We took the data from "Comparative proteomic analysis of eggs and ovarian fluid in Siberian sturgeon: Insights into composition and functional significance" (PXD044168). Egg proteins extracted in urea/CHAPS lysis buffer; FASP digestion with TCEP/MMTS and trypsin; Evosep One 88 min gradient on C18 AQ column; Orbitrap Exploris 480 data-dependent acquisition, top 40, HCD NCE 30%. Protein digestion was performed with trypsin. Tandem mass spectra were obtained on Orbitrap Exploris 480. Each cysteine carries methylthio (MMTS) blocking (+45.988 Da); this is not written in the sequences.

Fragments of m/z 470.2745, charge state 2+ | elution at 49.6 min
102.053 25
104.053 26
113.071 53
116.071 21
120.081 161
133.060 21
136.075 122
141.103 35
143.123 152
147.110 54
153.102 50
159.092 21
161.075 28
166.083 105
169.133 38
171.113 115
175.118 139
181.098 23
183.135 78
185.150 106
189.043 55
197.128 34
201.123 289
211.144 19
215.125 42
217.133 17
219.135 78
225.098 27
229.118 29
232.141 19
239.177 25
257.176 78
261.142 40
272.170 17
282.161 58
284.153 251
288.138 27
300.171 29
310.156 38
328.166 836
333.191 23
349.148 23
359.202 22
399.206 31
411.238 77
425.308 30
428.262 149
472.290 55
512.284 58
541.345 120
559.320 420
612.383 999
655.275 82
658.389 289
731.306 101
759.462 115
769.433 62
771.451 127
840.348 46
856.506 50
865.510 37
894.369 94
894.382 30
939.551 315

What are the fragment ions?
120.081: imm. F
153.102: a2
169.133: int PV-CO
175.118: y1
181.098: b2
197.128: int PV
211.144: int LP
232.141: y2
300.171: a3
310.156: b3-H2O
328.166: b3
399.206: b4
411.238: y4-NH3
428.262: y4
512.284: b5
541.345: y5
612.383: y6
759.462: y7
856.506: y8

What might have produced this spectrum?
T[Dehydrated]PFALPVGR
Posterior probability: 90%

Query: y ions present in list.
y1, y2, y4, y5, y6, y7 and y8.

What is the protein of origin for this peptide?
Vitellogenin-like (AOXY_G13922, A0AAD8G1Q3, Acipenser oxyrinchus), residues 1453 to 1461.

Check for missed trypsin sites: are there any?
No missed sites.

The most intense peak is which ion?
That peak, m/z 612.383, is y6: the last 6 residues (ALPVGR), charge 1+.